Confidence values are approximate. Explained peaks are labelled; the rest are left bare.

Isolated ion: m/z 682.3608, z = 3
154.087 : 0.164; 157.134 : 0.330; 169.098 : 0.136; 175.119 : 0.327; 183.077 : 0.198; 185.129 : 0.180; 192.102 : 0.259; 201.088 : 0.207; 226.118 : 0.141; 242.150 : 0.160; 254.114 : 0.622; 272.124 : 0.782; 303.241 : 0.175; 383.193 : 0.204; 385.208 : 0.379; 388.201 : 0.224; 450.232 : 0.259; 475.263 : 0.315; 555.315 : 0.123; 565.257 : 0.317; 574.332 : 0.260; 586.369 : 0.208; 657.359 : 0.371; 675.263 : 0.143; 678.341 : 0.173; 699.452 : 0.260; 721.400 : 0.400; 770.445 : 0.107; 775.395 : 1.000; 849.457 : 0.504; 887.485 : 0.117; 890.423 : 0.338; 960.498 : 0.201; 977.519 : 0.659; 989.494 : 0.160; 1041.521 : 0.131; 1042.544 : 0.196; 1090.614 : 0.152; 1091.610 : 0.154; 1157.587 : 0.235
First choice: none found
Neutral mass: 2044.061 Da

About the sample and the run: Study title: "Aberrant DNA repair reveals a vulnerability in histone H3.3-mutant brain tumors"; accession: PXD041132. The biological source of the sample is Homo sapiens. Recorded for this sample: strain: U2OS; material: cells (histone gel bands from total extract). The enzyme used for digestion was trypsin. MS instrument: Q Exactive HF | fragmentation: HCD.